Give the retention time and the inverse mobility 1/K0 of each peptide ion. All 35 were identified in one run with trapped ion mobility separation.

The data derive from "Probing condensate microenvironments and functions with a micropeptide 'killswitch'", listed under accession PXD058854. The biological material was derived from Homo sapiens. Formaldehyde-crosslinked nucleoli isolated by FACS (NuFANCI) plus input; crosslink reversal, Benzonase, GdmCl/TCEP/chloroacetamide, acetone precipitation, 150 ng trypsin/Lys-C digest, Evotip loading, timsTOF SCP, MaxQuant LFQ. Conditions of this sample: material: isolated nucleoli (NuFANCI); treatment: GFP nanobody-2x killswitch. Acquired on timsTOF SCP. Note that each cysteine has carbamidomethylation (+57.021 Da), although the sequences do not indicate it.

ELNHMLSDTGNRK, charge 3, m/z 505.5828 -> 1/K0 0.790, RT 16.0 min
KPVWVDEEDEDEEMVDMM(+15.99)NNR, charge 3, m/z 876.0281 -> 1/K0 0.949, RT 41.4 min
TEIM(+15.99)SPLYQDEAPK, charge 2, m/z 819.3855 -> 1/K0 1.034, RT 29.3 min
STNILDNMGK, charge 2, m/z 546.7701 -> 1/K0 0.849, RT 28.3 min
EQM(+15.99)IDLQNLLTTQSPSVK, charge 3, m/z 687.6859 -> 1/K0 0.936, RT 46.3 min
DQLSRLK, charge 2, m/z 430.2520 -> 1/K0 0.787, RT 14.7 min
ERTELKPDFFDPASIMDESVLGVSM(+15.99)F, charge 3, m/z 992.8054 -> 1/K0 1.048, RT 62.3 min
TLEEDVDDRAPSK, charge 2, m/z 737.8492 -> 1/K0 1.001, RT 17.7 min
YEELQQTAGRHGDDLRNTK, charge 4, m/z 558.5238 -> 1/K0 0.819, RT 15.6 min
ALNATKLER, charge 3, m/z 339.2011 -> 1/K0 0.685, RT 15.7 min
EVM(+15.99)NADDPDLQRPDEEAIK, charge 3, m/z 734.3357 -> 1/K0 0.907, RT 23.6 min
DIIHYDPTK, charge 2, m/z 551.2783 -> 1/K0 0.887, RT 24.2 min
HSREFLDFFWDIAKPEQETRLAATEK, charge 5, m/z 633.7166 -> 1/K0 0.943, RT 50.7 min
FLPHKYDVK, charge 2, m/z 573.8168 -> 1/K0 0.920, RT 16.9 min
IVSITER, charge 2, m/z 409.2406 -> 1/K0 0.759, RT 19.4 min
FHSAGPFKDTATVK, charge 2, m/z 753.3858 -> 1/K0 1.039, RT 24.8 min
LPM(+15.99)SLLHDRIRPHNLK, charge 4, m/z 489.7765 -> 1/K0 0.798, RT 23.7 min
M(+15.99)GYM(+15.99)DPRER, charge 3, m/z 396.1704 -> 1/K0 0.714, RT 11.6 min
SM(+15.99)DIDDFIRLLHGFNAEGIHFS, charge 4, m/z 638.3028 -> 1/K0 0.900, RT 61.4 min
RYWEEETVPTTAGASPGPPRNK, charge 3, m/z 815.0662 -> 1/K0 1.023, RT 25.3 min
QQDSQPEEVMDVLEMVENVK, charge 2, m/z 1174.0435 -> 1/K0 1.280, RT 61.5 min
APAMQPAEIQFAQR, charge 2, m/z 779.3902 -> 1/K0 1.029, RT 33.4 min
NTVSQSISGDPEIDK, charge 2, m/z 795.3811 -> 1/K0 1.009, RT 23.6 min
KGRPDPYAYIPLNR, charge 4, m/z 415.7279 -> 1/K0 0.747, RT 31.6 min
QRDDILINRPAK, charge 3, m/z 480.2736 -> 1/K0 0.780, RT 18.0 min
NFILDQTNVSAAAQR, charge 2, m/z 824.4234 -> 1/K0 1.057, RT 35.6 min
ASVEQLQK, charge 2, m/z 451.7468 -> 1/K0 0.802, RT 18.2 min
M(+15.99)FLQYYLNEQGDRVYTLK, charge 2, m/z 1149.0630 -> 1/K0 1.359, RT 42.9 min
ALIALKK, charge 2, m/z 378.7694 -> 1/K0 0.739, RT 21.5 min
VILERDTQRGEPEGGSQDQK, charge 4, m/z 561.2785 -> 1/K0 0.841, RT 14.3 min
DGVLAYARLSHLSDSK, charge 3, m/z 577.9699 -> 1/K0 0.840, RT 34.6 min
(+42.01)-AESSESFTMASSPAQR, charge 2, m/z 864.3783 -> 1/K0 1.127, RT 30.3 min
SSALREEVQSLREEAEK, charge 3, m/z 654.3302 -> 1/K0 0.886, RT 30.0 min
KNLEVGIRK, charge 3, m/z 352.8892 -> 1/K0 0.670, RT 14.0 min
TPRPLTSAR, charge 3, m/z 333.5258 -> 1/K0 0.705, RT 12.6 min